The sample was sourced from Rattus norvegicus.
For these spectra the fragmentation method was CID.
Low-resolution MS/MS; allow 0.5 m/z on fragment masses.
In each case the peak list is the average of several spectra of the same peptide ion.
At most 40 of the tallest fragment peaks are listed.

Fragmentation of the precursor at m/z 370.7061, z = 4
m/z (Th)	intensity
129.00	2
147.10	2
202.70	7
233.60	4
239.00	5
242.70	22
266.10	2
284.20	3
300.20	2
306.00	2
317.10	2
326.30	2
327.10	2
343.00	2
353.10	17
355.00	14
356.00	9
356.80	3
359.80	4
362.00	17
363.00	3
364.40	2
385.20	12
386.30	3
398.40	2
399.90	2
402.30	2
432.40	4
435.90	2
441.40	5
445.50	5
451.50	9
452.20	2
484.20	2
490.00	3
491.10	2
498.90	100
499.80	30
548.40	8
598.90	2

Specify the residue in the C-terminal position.
Lysine, i.e. K.

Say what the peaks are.
| m/z | ion |
|---|---|
| 147.10 | y1+ +K |
| 284.20 | y2+ +H |
| 385.20 | y3+ +T |
| 484.20 | y4+ +V |
| 242.70 | y4++ |
| 355.00 | b3+ +RPT |
| 498.90 | b9++ |
| 548.40 | b10++ +V |
| 386.30 | y3+ M+1 |

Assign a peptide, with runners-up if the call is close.
RPTVRPSSDVTHK
Estimated confidence: 99%
Alternative assignments: none close

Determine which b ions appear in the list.
b3, b9 and b10.